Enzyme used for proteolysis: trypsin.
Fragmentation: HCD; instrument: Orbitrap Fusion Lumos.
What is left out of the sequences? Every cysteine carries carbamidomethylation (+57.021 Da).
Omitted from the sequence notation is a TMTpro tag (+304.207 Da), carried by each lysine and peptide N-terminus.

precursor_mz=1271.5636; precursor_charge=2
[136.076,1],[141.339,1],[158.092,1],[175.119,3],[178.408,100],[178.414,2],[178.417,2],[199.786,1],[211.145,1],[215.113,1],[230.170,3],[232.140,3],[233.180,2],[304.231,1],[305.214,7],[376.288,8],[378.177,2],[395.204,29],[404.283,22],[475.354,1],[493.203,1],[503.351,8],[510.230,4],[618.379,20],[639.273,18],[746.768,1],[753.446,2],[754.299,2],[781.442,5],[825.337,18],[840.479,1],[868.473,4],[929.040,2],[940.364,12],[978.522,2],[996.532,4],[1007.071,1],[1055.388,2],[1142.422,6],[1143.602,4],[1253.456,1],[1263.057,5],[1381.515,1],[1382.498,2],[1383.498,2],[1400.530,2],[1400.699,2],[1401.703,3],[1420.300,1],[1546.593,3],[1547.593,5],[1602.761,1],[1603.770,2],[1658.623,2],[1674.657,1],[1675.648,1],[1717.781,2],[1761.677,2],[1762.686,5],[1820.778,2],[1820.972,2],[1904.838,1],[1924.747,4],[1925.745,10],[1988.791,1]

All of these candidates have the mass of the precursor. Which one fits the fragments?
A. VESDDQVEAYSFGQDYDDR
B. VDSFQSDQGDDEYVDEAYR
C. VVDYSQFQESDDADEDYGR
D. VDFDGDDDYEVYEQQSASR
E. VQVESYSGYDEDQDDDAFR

C; VVDYSQFQESDDADEDYGR.

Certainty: very strong, 99%
Ions assigned: 395.204 y(3) | 404.283 b(1) | 618.379 b(3) | 825.337 y(7) | 639.273 y(5) | 940.364 y(8) | 503.351 b(2) | 376.288 a(1) | 305.214 cleaved tag | 1142.422 y(10) | 1263.057 precursor-NH3 2+ | 1547.593 y(13) isotope | 781.442 b(4) | 868.473 b(5) | 996.532 b(6) | 510.230 y(4) | 1143.602 b(7) | 1924.747 y(16) | 175.119 y(1) | 1546.593 y(13) | 232.140 y(2) | 378.177 y(3)-NH3 | 1383.498 y(12)-NH3 isotope | 1382.498 y(12)-NH3 | 754.299 y(6) | 1717.781 b(12) | 1761.677 y(15) | 753.446 a(4) | 978.522 b(6)-H2O | 1055.388 y(9) | 1400.699 b(9) | 1603.770 b(11) isotope | 215.113 y(2)-NH3 | 493.203 y(4)-NH3 | 1602.761 b(11) | 158.092 y(1)-NH3 | 475.354 a(2) | 1675.648 y(14) isotope | 136.076 imm(Y) | 1253.456 y(11)-H2O | 1381.515 y(12)-H2O | 840.479 a(5) | 1674.657 y(14)